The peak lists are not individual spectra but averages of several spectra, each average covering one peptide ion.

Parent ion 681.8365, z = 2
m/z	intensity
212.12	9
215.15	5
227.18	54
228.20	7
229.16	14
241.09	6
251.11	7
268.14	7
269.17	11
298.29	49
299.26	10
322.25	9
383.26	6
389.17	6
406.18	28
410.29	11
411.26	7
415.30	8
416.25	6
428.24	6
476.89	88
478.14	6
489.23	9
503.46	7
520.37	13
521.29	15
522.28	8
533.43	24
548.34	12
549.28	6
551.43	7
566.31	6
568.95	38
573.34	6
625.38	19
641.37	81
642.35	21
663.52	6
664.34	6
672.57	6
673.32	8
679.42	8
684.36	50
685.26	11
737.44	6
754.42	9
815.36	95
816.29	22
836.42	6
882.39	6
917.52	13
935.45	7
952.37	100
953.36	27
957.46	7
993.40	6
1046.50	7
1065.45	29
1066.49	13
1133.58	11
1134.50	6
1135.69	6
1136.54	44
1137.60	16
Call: LLALHMYDC(cam)AR [99%]
Molecular formula: C59H95N17O16S2
Explained intensity: 68%
Cleavages seen: 8 of 10
Protein match: Asparagine synthetase B [glutamine-hydrolyzing] (asnB, P22106)
Taxon: Escherichia coli
Peak labels: 227.18 = b2+; 229.16 = y2-NH3+; 298.29 = b3+; 383.26 = a4+; 389.17 = y3-NH3+; 406.18 = y3+; 476.89 = y7++; 520.37 = a5+; 521.29 = y4+; 533.43 = y8++; 548.34 = b5+; 568.95 = y9++; 625.38 = y10++; 679.42 = b6+; 684.36 = y5+; 685.26 = y5+ M+1; 815.36 = y6+; 816.29 = y6+ M+1; 935.45 = y7-NH3+; 952.37 = y7+; 953.36 = y7+ M+1; 957.46 = b8+; 1065.45 = y8+; 1066.49 = y8+ M+1; 1136.54 = y9+; 1137.60 = y9+ M+1

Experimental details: The biological material was derived from Escherichia coli. The experiment used HCD for fragmentation. Fragment masses are of low resolution, good to about 0.5 m/z.